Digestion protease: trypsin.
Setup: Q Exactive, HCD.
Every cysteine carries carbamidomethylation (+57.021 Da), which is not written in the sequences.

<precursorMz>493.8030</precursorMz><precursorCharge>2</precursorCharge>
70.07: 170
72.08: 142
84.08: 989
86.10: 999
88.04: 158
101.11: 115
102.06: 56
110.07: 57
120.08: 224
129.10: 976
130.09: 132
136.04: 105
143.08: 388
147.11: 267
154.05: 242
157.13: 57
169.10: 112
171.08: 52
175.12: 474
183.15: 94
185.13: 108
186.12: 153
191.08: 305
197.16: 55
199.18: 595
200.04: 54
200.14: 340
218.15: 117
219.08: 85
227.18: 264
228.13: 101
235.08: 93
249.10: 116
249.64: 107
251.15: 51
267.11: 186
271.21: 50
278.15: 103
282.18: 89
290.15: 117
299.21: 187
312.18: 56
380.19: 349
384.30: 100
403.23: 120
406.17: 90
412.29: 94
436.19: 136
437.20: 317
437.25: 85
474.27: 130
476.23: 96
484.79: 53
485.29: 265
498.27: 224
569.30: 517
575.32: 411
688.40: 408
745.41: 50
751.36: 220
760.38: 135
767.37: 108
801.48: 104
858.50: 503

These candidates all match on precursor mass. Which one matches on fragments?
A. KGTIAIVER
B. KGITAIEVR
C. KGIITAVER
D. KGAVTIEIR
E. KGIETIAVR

Pick C, KGIITAVER. The b and y ions that match come to 5 for A, 7 for B, 10 for C, 4 for D and 6 for E.

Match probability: 0.99
Peak labels: 72.08 imm. V, 84.08 imm. K-NH3, 86.10 imm. L/I, 101.11 a1, 102.06 imm. E, 169.10 b2-NH3, 175.12 y1, 186.12 b2, 271.21 a3, 282.18 b3-NH3, 299.21 b3, 384.30 a4, 403.23 y3, 412.29 b4, 474.27 y4, 484.79 precursor-H2O++, 485.29 precursor-NH3++, 575.32 y5, 688.40 y6, 801.48 y7, 858.50 y8